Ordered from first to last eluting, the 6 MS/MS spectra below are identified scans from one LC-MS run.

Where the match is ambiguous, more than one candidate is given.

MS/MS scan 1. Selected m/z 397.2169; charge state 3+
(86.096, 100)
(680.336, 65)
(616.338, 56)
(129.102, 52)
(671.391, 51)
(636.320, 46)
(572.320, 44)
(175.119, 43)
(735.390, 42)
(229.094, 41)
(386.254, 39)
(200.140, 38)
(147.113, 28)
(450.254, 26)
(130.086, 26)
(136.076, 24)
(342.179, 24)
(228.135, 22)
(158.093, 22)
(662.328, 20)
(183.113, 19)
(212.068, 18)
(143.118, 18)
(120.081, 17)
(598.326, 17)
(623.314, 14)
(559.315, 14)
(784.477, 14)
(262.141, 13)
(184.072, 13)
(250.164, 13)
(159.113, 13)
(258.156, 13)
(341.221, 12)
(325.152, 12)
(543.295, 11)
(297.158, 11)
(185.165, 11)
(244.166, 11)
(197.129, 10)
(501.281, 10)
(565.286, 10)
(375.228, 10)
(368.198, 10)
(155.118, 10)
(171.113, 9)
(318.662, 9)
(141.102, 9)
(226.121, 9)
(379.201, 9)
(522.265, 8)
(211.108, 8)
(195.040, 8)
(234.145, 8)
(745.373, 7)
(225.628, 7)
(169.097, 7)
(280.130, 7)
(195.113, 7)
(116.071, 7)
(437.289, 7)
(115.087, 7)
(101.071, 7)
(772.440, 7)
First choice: INNIVADM[+15.9949]RK
Confidence: 0.99
PTMs: oxidation on M8; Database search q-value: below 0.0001; Order taken from the database: I1-N2, M8-R9
Peak assignments: 86.096 (imm(L/I)), 129.102 (y(1)-H2O+), 130.086 (y(1)-NH3+), 147.113 (y(1)+), 200.140 (a(2)+), 211.108 (b(2)-NH3+), 225.628 (y(3)++), 228.135 (b(2)+), 318.662 (y(5)++), 325.152 (b(3)-NH3+), 342.179 (b(3)+), 368.198 (y(6)++), 386.254 (y(3)-CH4SO+), 450.254 (y(3)+), 501.281 (y(4)-CH4SO+), 522.265 (b(9)++), 565.286 (y(4)+), 572.320 (y(5)-CH4SO+), 636.320 (y(5)+), 671.391 (y(6)-CH4SO+), 735.390 (y(6)+), 784.477 (y(7)-CH4SO+)

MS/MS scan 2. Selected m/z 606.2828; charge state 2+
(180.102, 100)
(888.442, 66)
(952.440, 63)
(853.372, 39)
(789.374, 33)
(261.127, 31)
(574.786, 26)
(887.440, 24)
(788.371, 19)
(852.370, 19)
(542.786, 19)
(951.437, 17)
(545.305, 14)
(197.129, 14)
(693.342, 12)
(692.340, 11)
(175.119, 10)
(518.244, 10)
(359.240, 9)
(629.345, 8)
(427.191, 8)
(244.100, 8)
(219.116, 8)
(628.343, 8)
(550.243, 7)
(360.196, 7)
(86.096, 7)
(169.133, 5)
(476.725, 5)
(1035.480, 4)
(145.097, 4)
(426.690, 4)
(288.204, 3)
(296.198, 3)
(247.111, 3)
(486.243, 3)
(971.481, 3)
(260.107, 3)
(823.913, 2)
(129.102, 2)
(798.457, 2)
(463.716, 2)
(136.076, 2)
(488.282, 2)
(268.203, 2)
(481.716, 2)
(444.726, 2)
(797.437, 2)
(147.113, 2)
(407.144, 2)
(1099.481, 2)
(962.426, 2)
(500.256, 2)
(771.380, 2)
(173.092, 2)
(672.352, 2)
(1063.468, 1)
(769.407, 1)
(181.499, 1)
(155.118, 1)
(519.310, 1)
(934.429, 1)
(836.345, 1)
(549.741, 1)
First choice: LM[+15.9949]VC[+57.0215]M[+15.9949]GEALR
Confidence: 0.99
PTMs: oxidation on M2, carbamidomethylation on C4 and oxidation on M5; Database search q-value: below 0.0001; Order taken from the database: none
Peak assignments: 86.096 (imm(L/I)), 175.119 (y(1)+), 197.129 (b(2)-CH4SO+), 261.127 (b(2)+), 288.204 (y(2)+), 296.198 (b(3)-CH4SO+), 359.240 (y(3)+), 360.196 (b(3)+), 426.690 (y(7)++), 488.282 (y(4)+), 545.305 (y(5)+), 549.741 (y(9)++), 628.343 (y(6)-CH4SO+), 692.340 (y(6)+), 788.371 (y(7)-CH4SO+), 852.370 (y(7)+), 887.440 (y(8)-CH4SO+), 951.437 (y(8)+)

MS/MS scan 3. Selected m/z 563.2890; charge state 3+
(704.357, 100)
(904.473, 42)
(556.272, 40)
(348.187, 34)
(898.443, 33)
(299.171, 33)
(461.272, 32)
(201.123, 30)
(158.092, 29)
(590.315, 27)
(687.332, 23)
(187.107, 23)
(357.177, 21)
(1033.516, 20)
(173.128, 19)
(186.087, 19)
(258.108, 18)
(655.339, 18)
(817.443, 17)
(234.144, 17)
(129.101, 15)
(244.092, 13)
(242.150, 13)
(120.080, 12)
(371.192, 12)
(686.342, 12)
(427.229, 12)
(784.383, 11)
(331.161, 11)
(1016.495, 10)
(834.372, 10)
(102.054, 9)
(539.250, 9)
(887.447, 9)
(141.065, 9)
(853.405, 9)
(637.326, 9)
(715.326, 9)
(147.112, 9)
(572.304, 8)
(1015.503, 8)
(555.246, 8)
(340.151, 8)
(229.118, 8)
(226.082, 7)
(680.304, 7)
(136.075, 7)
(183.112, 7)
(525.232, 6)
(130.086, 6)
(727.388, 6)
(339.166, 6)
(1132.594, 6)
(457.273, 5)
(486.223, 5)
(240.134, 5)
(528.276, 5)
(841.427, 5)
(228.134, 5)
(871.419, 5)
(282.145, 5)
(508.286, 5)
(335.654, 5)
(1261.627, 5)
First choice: NAIQEVESLNELNSK
Confidence: 0.99
PTMs: none; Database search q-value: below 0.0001; Order taken from the database: N1-A2
Peak assignments: 102.054 (imm(E)), 129.101 (y(1)-H2O+), 130.086 (y(1)-NH3+), 147.112 (y(1)+), 158.092 (a(2)+), 173.128 (internal SL-CO), 183.112 (internal SL-H2O), 186.087 (b(2)+), 201.123 (internal SL), 226.082 (internal NE-H2O), 228.134 (internal LN), 229.118 (internal EV), 234.144 (y(2)+), 242.150 (internal IQ), 244.092 (internal NE), 258.108 (internal QE), 282.145 (b(3)-NH3+), 299.171 (b(3)+), 331.161 (y(3)-NH3+), 339.166 (internal QEV-H2O), 348.187 (y(3)+), 357.177 (internal QEV), 371.192 (internal IQE), 427.229 (b(4)+), 461.272 (y(4)+), 486.223 (internal QEVE), 528.276 (a(5)+), 539.250 (b(5)-NH3+), 556.272 (b(5)+), 572.304 (y(5)-H2O+), 590.315 (y(5)+), 637.326 (b(6)-H2O+), 655.339 (b(6)+), 686.342 (y(6)-H2O+), 687.332 (y(6)-NH3+), 704.357 (y(6)+), 784.383 (b(7)+), 817.443 (y(7)+), 853.405 (b(8)-H2O+), 871.419 (b(8)+), 887.447 (y(8)-NH3+), 904.473 (y(8)+), 1015.503 (y(9)-H2O+), 1016.495 (y(9)-NH3+), 1033.516 (y(9)+), 1132.594 (y(10)+), 1261.627 (y(11)+)

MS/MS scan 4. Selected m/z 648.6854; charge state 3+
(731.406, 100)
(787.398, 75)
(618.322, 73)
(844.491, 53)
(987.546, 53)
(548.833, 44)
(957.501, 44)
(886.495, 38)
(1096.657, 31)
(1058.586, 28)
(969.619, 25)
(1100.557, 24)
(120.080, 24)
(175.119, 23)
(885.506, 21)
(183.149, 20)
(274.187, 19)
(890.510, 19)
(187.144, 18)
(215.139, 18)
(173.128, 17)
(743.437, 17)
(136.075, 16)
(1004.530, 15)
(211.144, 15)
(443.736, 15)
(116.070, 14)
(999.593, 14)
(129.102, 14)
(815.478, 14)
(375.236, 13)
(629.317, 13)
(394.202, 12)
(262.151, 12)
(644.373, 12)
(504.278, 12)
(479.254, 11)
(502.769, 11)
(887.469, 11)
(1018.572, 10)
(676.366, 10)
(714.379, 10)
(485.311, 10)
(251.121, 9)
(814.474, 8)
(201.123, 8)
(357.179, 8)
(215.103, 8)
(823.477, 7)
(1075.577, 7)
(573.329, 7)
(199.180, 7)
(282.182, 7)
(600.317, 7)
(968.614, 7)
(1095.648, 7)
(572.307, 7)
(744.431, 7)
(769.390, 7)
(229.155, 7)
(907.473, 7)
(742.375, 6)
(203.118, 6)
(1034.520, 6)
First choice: ASALKDSQVAEILNEISR
Confidence: 0.90
PTMs: none; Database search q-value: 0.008; Order taken from the database: A1-E11
Peak assignments: 175.119 (y(1)+), 262.151 (y(2)+), 357.179 (internal LNE), 375.236 (y(3)+), 504.278 (y(4)+), 618.322 (y(5)+), 714.379 (y(6)-NH3+), 731.406 (y(6)+), 844.491 (y(7)+), 1100.557 (b(11)+)

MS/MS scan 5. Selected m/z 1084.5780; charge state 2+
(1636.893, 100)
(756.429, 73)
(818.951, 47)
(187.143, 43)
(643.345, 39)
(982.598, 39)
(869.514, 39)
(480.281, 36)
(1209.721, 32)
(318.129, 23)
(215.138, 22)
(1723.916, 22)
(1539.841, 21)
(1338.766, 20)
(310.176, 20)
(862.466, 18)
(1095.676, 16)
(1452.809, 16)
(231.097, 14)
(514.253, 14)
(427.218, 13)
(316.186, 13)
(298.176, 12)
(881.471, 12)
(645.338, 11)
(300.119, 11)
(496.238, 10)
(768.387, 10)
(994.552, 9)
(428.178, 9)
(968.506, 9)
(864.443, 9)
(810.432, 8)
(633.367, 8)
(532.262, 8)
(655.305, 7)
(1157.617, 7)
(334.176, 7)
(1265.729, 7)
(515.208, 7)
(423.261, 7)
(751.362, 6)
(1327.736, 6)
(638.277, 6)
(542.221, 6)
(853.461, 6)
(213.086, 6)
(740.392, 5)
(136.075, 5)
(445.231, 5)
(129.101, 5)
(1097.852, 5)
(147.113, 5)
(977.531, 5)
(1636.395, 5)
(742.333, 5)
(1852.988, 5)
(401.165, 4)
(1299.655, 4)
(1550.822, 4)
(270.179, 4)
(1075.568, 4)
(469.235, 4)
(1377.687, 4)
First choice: TLTESPSNENLLILYGLYK
Confidence: 0.99
PTMs: none; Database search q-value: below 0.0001; Order taken from the database: T1-L2
Peak assignments: 129.101 (y(1)-H2O+), 136.075 (imm(Y)), 147.113 (y(1)+), 187.143 (a(2)+), 213.086 (internal TE-H2O), 215.138 (b(2)+), 231.097 (internal TE), 298.176 (b(3)-H2O+), 300.119 (internal TES-H2O), 310.176 (y(2)+), 316.186 (b(3)+), 318.129 (internal TES), 334.176 (internal LYG), 401.165 (internal ESPS), 423.261 (y(3)+), 427.218 (b(4)-H2O+), 428.178 (internal PSNE), 445.231 (b(4)+), 480.281 (y(4)+), 514.253 (b(5)-H2O+), 532.262 (b(5)+), 542.221 (internal PSNEN), 643.345 (y(5)+), 655.305 (internal PSNENL), 756.429 (y(6)+), 810.432 (y(14)-NH3++), 818.951 (y(14)++), 853.461 (y(15)-H2O++), 862.466 (y(15)++), 869.514 (y(7)+), 968.506 (y(17)-H2O++), 982.598 (y(8)+), 1075.568 (precursor-H2O++), 1095.676 (y(9)+), 1209.721 (y(10)+), 1338.766 (y(11)+), 1452.809 (y(12)+), 1539.841 (y(13)+), 1636.893 (y(14)+), 1723.916 (y(15)+)

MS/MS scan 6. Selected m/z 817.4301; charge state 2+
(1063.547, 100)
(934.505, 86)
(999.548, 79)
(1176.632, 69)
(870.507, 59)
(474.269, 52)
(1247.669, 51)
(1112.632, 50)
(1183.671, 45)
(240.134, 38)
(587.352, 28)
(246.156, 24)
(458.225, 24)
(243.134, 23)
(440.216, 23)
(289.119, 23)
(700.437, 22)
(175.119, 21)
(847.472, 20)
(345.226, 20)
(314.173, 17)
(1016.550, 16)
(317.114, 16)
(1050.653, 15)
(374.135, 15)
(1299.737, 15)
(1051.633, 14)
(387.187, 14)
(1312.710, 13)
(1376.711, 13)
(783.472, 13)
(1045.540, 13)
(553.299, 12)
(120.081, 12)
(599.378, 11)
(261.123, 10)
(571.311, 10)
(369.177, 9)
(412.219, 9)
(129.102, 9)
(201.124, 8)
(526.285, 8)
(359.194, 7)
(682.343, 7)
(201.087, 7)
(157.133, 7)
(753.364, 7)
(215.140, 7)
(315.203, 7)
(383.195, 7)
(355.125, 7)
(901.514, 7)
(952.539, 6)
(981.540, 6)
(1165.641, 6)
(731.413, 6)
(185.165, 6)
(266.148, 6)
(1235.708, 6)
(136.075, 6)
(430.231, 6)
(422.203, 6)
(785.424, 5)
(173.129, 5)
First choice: GSLEALESM[+15.9949]LIEVAR
Confidence: 0.99
PTMs: oxidation on M9; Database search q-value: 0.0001; Order taken from the database: G1-L3
Peak assignments: 173.129 (internal SL-CO), 175.119 (y(1)+), 201.087 (internal EA), 201.124 (internal SL), 215.140 (internal LE-CO), 240.134 (b(3)-H2O+), 243.134 (internal LE), 246.156 (y(2)+), 314.173 (internal LEA), 345.226 (y(3)+), 359.194 (a(4)+), 369.177 (b(4)-H2O+), 387.187 (b(4)+), 430.231 (a(5)+), 440.216 (b(5)-H2O+), 458.225 (b(5)+), 474.269 (y(4)+), 553.299 (b(6)-H2O+), 571.311 (b(6)+), 587.352 (y(5)+), 682.343 (b(7)-H2O+), 700.437 (y(6)+), 783.472 (y(7)-CH4SO+), 785.424 (precursor-CH4SO++), 847.472 (y(7)+), 870.507 (y(8)-CH4SO+), 934.505 (y(8)+), 999.548 (y(9)-CH4SO+), 1045.540 (y(9)-H2O+), 1063.547 (y(9)+), 1112.632 (y(10)-CH4SO+), 1176.632 (y(10)+), 1183.671 (y(11)-CH4SO+), 1247.669 (y(11)+), 1312.710 (y(12)-CH4SO+), 1376.711 (y(12)+)

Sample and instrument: The sample comes from Lathyrus oleraceus. Digestion of the proteins employed trypsin. Acquisition instrument: Orbitrap Eclipse.